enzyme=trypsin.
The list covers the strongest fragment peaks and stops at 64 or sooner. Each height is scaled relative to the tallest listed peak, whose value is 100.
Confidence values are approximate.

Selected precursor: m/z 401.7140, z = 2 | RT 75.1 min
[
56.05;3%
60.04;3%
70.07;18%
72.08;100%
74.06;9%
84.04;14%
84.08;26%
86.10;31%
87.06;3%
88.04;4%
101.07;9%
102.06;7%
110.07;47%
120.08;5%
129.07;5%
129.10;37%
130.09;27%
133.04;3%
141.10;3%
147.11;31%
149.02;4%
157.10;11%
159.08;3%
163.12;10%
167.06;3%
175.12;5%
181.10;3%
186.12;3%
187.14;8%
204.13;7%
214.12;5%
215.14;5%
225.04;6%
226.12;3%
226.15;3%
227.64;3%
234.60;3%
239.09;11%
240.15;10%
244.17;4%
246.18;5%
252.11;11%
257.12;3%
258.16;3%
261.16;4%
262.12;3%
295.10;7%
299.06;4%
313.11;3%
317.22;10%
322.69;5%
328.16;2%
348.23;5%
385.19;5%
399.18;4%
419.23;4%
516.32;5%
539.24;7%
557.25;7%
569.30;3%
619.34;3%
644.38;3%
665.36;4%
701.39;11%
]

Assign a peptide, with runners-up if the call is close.
HNFSAVK - 99%

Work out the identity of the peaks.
{"72.08": "imm V", "110.07": "imm H", "129.10": "y1-H2O", "147.11": "y1", "130.09": "y1-NH3", "84.08": "imm K-NH3", "252.11": "b2", "317.22": "y3", "557.25": "b5", "539.24": "b5-H2O", "120.08": "imm F", "246.18": "y2", "399.18": "b3", "665.36": "y6", "159.08": "internal SA", "87.06": "imm N", "262.12": "internal NF", "60.04": "imm S", "234.60": "b4-H2O++"}

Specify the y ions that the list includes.
y1, y2, y3 and y6.

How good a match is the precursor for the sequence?
+0.1 ppm, based on a calculated m/z of 401.7139.

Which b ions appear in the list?
b2, b3 and b5.

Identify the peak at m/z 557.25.
m/z 557.25: b5, the first 5 residues (HNFSA), charge 1+.